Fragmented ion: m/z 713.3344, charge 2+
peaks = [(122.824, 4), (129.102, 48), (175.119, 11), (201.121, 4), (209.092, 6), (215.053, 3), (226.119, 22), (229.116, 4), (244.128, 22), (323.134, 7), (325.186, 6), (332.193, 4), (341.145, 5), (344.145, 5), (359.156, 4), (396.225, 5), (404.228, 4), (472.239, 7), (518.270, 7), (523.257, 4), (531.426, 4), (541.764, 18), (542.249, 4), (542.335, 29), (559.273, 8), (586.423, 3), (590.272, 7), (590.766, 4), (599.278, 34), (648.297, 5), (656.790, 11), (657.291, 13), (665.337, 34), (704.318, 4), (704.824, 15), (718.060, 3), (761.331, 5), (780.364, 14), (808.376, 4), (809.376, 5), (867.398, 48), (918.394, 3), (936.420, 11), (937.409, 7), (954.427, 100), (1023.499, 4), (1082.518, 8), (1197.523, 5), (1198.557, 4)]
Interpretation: LDDKSSDFNTQR (confidence 99%)
PTMs: none
Chemical formula: C58H92N18O24
Theoretical neutral mass: 1424.6532 Da
Precursor mass error: +0.7 ppm
Intensity explained: 68%
Cleavages seen: 10 of 11
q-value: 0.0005
Residues the ladder does not order: T10-Q11
Annotated peaks:
- y1, 175.119
- y3, 404.228
- y4, 518.270
- y5, 665.337
- y6, 780.364
- y7, 867.398
- y8, 954.427
- y9, 1082.518
- y9(2+), 541.764
- y10(2+), 599.278
- y11(2+), 656.790
- b2, 229.116
- b3, 344.145
- b4, 472.239
- b5, 559.273
- b7, 761.331
- y8-H2O, 936.420
- y8-NH3, 937.409
- y10-H2O(2+), 590.272
- y10-NH3(2+), 590.766
- b5-NH3, 542.249
- a2, 201.121
- parent-NH3(2+), 704.824
- internal DK, 244.128
- internal DDK, 359.156
- y11(2+) M+1, 657.291

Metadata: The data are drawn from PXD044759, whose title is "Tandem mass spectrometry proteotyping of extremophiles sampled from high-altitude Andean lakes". Sample conditions: organism: unclassified Chromatiaceae bacterium; strain: isolate SS13; material: cells. Digested with trypsin. The instrument was Q Exactive HF.